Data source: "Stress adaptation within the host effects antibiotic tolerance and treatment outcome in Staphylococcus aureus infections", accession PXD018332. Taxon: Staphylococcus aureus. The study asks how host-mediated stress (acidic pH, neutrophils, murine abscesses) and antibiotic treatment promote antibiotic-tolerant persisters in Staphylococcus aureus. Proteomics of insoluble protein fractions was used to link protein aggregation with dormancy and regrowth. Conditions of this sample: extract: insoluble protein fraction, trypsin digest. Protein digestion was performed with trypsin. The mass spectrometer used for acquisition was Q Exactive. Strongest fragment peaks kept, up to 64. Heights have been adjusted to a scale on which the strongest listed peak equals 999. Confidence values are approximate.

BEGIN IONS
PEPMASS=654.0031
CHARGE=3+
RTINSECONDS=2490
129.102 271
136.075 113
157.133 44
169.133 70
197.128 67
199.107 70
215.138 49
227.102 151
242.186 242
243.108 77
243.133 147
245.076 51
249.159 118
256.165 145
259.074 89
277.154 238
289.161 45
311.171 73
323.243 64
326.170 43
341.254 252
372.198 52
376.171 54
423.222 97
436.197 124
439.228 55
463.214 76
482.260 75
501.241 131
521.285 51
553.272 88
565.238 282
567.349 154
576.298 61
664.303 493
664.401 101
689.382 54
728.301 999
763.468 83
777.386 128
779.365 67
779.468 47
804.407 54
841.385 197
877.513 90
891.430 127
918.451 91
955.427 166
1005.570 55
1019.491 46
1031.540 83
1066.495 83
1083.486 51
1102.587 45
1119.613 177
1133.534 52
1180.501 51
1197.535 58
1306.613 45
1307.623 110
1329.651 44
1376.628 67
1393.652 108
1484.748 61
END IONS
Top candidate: LKVPEPVNQNIYEM(ox)NR 0.99
Modifications: oxidation on M14
Theoretical neutral mass: 1958.9884 Da
Precursor mass error: -0.5 ppm
Share of listed intensity explained: 77%
Measured neutral mass: 1958.987 Da
Peak labels:
289.161,y2
436.197,y3
565.238,y4
728.301,y5
841.385,y6
955.427,y7
1083.486,y8
1197.535,y9
1393.652,y11
242.186,b2
341.254,b3
567.349,b5
664.401,b6
763.468,b7
877.513,b8
1005.570,b9
1119.613,b10
372.198,y3-CH4SO
501.241,y4-CH4SO
664.303,y5-CH4SO
777.386,y6-CH4SO
891.430,y7-CH4SO
1019.491,y8-CH4SO
1133.534,y9-CH4SO
1180.501,y9-NH3
1329.651,y11-CH4SO
1376.628,y11-NH3
323.243,b3-H2O
1102.587,b10-NH3
689.382,b12-H2O²⁺
169.133,int(VP-CO)
197.128,int(VP)
199.107,int(PE-CO)
227.102,int(PE)
243.108,int(NQ)
249.159,int(IY-CO)
277.154,int(IY)
311.171,int(PVN)
326.170,int(VPE)
423.222,int(VPEP)
439.228,int(PVNQ)
553.272,int(PVNQN)
136.075,imm Y